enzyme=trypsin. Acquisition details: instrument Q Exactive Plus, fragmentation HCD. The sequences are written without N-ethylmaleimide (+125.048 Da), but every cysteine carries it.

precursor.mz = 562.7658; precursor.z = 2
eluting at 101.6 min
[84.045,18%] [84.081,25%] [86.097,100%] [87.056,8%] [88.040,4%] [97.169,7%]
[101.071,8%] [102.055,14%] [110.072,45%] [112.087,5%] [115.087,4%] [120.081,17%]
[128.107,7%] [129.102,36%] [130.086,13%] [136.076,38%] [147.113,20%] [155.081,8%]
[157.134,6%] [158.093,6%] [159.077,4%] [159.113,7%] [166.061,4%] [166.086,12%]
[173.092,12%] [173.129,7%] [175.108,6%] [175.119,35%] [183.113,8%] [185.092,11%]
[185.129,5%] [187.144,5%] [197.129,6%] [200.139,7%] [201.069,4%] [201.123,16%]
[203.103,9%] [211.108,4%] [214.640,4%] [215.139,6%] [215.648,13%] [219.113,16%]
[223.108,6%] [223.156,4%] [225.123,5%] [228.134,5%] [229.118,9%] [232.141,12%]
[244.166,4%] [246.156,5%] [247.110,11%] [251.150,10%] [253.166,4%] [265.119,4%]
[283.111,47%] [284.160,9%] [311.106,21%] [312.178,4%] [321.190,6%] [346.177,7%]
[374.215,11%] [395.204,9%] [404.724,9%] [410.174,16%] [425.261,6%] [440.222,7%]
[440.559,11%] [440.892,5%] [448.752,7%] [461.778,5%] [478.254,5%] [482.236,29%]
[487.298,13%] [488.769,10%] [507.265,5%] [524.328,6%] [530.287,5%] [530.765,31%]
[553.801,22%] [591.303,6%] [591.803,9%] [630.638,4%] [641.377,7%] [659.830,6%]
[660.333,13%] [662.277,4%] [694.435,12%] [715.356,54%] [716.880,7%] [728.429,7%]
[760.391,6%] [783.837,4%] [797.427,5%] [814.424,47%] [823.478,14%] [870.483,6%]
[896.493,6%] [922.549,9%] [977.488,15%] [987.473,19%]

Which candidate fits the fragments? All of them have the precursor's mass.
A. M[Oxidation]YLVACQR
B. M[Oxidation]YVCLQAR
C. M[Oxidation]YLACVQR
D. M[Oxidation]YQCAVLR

The peptide is M[Oxidation]YVCLQAR (B).

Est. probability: 99%
Peak annotations:
  84.045 imm(Q-NH3)
  86.097 imm(L/I)
  101.071 imm(Q)
  112.087 imm(R-NH3)
  136.076 imm(Y)
  158.093 y1-NH3
  175.119 y1
  246.156 y2
  247.110 b2-CH4SO
  283.111 a2
  311.106 b2
  346.177 b3-CH4SO
  374.215 y3
  410.174 b3
  487.298 y4
  530.765 precursor-CH4SO++
  715.356 y5
  814.424 y6
  977.488 y7